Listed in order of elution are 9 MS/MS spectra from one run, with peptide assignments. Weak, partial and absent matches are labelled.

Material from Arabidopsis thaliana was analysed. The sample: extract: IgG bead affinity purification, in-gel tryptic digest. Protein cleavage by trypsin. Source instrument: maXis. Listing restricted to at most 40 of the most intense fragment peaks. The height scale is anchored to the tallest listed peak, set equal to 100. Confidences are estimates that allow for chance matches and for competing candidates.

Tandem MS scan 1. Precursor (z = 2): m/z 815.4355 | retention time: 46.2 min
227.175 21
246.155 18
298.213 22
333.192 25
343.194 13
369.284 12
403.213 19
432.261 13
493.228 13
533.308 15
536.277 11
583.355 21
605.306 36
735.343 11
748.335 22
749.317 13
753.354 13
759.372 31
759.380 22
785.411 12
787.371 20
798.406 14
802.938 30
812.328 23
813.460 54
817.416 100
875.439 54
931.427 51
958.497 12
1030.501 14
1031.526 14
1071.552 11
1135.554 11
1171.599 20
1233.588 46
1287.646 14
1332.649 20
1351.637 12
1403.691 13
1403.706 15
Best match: LLAVSDGNNNVTVWK - 0.99
Modifications: none
Residues whose order the peaks leave open: S5-D6, G7-V11, W14-K15
Peak identities: 1233.588 y11 | 333.192 y2 | 298.213 b3 | 227.175 b2 | 1332.649 y12 | 533.308 y4 | 1031.526 y9 | 1403.691 y13 | 432.261 y3

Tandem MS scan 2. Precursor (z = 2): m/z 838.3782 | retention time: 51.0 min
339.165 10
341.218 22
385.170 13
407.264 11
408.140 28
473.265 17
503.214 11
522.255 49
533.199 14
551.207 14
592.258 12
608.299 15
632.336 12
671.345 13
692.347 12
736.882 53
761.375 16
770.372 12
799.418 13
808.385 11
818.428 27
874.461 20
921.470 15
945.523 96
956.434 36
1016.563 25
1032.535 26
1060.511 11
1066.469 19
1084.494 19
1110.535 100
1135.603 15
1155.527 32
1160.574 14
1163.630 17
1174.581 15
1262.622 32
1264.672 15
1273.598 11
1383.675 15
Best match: EDYLAQN(+0.98)AFTPYDK - 0.90
Modifications: deamidation on N7
Residues whose order the peaks leave open: E1-Y3, N7-A8, F9-T10, P11-K14
Peak identities: 522.255 y4 | 956.434 y8 | 1155.527 y10 | 408.140 b3 | 1084.494 y9 | 770.372 y6 | 592.258 b5 | 503.214 b4-H2O

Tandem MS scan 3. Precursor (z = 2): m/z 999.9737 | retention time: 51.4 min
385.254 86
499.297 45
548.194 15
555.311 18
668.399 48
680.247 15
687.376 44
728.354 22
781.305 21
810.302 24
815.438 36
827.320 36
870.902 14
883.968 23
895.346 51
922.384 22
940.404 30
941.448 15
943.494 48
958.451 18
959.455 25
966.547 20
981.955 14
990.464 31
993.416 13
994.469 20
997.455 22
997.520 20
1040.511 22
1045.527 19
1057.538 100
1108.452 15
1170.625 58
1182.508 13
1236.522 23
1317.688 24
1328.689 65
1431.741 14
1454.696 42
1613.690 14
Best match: SDESFNFINQQSTNPLR isolated at M+2 - 0.99
Modifications: none
Residues whose order the peaks leave open: S1-F5, S12-T13, P15-R17
Peak identities: 1057.538 y9 | 385.254 y3 | 1170.625 y10 | 943.494 y8 | 499.297 y4 | 687.376 y6 | 815.438 y7 | 827.320 b7 | 990.464 p-NH3^2 | 940.404 b8 | 1317.688 y11 | 810.302 b7-NH3 | 1040.511 y9-NH3 | 922.384 b8-H2O | 680.247 b6 | 548.194 b5-H2O | 1431.741 y12 | 1182.508 b10

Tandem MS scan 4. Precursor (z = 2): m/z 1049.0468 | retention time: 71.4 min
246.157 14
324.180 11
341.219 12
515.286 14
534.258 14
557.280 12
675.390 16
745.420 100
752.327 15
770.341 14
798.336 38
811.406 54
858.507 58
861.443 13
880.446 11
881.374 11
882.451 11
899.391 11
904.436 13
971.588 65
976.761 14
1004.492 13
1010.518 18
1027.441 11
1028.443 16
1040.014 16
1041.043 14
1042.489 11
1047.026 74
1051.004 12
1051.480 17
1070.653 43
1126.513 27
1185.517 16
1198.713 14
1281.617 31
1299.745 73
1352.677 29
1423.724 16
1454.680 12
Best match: EFKEC(+47.98)LTQVLIATDVIAR - 0.85; or none of these - 0.15
Modifications: trioxidation on C5
Residues whose order the peaks leave open: E1-E4, C5-L6, T13-I16, A17-R18
Peak identities: 745.420 y7 | 1299.745 y12 | 971.588 y9 | 858.507 y8 | 811.406 b14-H2O^2 | 1070.653 y10 | 798.336 b6 | 1352.677 b11 | 1126.513 b9 | 1423.724 b12 | 534.258 b4 | 246.157 y2 | 1198.713 y11 | 770.341 a6 | 341.219 int QVL | 1027.441 b8 | 881.374 b7-H2O | 899.391 b7

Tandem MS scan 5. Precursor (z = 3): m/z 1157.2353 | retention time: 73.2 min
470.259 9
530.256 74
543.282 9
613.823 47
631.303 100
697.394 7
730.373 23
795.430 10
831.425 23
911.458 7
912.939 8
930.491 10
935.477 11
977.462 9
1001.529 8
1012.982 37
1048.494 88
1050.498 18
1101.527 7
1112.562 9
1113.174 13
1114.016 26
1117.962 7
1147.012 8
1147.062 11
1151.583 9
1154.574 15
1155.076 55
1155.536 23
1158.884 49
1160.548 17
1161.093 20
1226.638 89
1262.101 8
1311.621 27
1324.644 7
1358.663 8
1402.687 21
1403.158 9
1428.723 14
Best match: LINEPVEGEENVMEQLEAAM(+15.99)PQAVTVTPEER isolated at M+1 - 0.50; or LINEPVEGEENVM(+15.99)EQLEAAMPQAVTVTPEER isolated at M+1 - 0.35
Same sequence; the site is what is uncertain.
Peak identities (best match): 631.303 y5 | 1226.638 y11 | 530.256 y4 | 613.823 y11^2 | 831.425 y7 | 730.373 y6 | 930.491 y8 | 795.430 b7 | 470.259 b4 | 1112.562 y10-NH3 | 1001.529 y9

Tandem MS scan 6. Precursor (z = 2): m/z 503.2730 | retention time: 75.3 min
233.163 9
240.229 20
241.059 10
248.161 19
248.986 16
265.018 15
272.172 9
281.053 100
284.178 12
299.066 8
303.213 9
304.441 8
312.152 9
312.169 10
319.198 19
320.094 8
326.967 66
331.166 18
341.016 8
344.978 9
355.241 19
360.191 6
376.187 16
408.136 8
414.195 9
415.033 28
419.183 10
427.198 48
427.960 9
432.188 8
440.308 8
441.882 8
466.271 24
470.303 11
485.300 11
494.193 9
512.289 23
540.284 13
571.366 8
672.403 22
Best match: (+26.02)-VWDLFATK - 0.90
Modifications: an acetaldehyde adduct on the N-terminus
Source protein: T-complex protein 1 subunit theta (CCT8, Q94K05)
Location: 498-505
Residues whose order the peaks leave open: V1-W2, T7-K8
Peak identities: 427.198 b3 | 466.271 y4 | 512.289 a4 | 319.198 y3 | 248.161 y2 | 376.187 int DLF | 540.284 b4 | 284.178 a2 | 312.169 b2

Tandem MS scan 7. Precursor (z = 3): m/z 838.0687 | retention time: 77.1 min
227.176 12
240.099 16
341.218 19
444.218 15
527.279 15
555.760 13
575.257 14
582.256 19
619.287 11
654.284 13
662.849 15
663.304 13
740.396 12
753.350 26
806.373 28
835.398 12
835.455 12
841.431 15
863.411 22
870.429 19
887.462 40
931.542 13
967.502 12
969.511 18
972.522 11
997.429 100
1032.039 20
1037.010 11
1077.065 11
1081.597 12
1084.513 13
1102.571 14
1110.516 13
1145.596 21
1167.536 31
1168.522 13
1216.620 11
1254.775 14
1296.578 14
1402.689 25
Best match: LLNIN(+0.98)GNFISEEGIDEVNDMFK - 0.80; or LLNINGN(+0.98)FISEEGIDEVNDMFK - 0.05; or none of these - 0.15
Same sequence; the site is what is uncertain.
Peak identities (best match): 997.429 y8 | 887.462 b8 | 1167.536 y10 | 1402.689 b13 | 341.218 b3 | 870.429 b8-NH3 | 1296.578 y11 | 1110.516 y9 | 555.760 y9^2 | 740.396 b7 | 227.176 b2 | 1216.620 b11

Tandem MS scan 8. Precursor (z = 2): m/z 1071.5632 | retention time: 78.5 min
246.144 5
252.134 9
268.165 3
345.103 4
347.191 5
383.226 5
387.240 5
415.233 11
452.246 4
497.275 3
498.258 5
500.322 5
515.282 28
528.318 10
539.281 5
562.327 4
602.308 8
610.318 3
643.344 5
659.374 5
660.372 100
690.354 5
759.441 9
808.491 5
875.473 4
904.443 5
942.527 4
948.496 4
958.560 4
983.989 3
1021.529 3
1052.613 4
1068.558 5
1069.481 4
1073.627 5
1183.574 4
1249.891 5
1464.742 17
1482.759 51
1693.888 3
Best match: SPIPNTPSFNQSLVPLGFLN - 0.90
Modifications: none
Residues whose order the peaks leave open: S1-T6, P7-Q11, S12-L13, P15-F18, L19-N20
Peak identities: 660.372 y6 | 1482.759 b14 | 1464.742 b14-H2O | 415.233 int PLGF | 528.318 int PLGFL | 759.441 y7 | 643.344 y6-NH3 | 246.144 y2 | 942.527 y9-NH3 | 1183.574 b11 | 268.165 int PLG | 610.318 b6

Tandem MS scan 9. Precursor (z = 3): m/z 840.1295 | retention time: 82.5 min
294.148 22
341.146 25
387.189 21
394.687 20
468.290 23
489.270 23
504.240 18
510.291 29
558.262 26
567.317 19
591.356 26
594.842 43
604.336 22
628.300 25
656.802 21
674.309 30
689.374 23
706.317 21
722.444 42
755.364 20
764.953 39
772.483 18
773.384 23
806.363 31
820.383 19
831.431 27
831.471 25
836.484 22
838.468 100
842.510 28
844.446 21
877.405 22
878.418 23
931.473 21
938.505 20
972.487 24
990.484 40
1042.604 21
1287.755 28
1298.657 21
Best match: (+26.02)-VVIEHGAVPIFVQLLASQSDDVR - 0.30; or none of these - 0.70
Peak identities: 594.842 b11^2 | 990.484 y9 | 764.953 b14^2 | 806.363 y7 | 1287.755 b12 | 831.471 b8 | 972.487 y9-H2O | 604.336 b5 | 877.405 y8 | 844.446 y15^2 | 394.687 y7-H2O^2 | 504.240 y4